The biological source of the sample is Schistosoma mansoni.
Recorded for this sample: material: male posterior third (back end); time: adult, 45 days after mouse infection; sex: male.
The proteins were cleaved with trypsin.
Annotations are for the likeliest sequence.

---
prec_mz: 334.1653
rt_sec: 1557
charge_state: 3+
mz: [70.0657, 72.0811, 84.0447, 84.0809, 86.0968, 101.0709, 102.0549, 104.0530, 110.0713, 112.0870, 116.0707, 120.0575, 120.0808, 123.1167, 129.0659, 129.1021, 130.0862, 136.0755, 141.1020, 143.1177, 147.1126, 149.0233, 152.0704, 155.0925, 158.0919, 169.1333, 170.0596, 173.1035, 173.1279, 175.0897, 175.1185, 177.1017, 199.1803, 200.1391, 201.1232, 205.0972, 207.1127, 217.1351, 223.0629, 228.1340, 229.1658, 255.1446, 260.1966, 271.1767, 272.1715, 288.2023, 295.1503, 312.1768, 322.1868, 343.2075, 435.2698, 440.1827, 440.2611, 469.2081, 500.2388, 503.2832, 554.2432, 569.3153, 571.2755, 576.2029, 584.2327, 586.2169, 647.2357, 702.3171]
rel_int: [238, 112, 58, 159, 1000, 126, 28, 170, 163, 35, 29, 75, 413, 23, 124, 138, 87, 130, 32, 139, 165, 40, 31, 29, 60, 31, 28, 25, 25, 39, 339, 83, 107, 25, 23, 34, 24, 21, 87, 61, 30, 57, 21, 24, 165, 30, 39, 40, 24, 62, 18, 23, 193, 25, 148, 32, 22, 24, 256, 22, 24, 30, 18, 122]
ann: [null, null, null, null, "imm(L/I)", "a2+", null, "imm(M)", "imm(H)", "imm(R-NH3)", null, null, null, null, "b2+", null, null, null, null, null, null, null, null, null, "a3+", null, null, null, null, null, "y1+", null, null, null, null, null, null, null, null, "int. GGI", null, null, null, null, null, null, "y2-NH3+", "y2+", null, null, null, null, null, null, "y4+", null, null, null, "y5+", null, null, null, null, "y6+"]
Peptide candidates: {"AGGIMAGMHR": "99%"}
Elemental formula: C40H69N15O11S2 | Monoisotopic mass: 999.4742 Da | Bond coverage: 6 of 9 | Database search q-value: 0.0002 | Measured neutral mass: 999.474 Da | Order not shown by the fragments: A1-G2, G3-I4, G7-M8